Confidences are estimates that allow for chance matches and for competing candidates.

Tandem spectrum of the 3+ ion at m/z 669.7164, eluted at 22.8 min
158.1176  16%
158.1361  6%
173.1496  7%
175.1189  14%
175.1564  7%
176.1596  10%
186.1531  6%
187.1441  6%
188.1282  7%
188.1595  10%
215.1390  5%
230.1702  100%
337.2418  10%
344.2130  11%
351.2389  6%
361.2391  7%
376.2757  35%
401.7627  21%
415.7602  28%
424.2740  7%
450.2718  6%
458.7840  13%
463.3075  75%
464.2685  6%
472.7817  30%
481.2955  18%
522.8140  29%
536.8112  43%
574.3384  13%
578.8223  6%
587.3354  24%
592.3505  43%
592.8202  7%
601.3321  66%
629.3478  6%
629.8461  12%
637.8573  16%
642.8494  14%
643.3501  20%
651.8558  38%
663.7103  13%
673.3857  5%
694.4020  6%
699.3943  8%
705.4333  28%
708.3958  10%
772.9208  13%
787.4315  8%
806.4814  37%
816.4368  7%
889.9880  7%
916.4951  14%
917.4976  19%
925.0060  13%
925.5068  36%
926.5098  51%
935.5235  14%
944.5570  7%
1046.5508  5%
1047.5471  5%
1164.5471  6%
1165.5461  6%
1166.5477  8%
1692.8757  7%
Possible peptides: {"[+229.1629]-NK[+229.1629]ENQETLESK[+229.1629]": 0.99}
PTMs: a TMT 6/10/11-plex tag on the N-terminus, a TMT 6/10/11-plex tag on K2 and a TMT 6/10/11-plex tag on K11
Chemical formula: C77[13C]12H150N19[15N]3O29
Calculated mass: 2006.1253 Da
Precursor error: +1.0 ppm
Cleavages seen: 10 of 10
Protein match: STE20-like serine/threonine-protein kinase (Slk, O54988)
Residues: 470-480
Measured neutral mass: 2006.127 Da
Order taken from the database: none
Fragment annotation:
mz,ion
187.14,int. TL-28
215.14,int. TL
230.17,cleaved tag
344.21,b1
351.24,b2(2+)
376.28,y1
415.76,b3(2+)
463.31,y2
464.27,b4-17(2+)
472.78,b4(2+)
536.81,b5(2+)
574.34,y3-18
592.35,y3
592.82,b6-17(2+)
601.33,b6(2+)
642.85,b7-18(2+)
643.35,b7-18(2+)+i
651.86,b7(2+)
663.71,prec-18(3+)
699.39,b8-18(2+)
705.43,y4
708.40,b8(2+)
772.92,b9(2+)
806.48,y5
816.44,b10(2+)
935.52,y6
944.56,b4
1046.55,y7-17
1047.55,y7-17+i

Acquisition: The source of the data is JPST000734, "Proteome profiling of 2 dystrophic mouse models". Sample: Mus musculus. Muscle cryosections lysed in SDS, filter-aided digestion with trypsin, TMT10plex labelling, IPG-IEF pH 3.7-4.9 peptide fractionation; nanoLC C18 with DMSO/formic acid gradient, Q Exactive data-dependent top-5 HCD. Experimental condition: strain: C57BL/6 background; material: tibialis anterior muscle; health: mixed: healthy and Duchenne muscular dystrophy models; multiplexed genotypes: wild type, mdx, mdx52 (3 mice each); fraction: IEF fraction 71. Cleavage enzyme: trypsin. MS instrument: Q Exactive | fragmentation: HCD.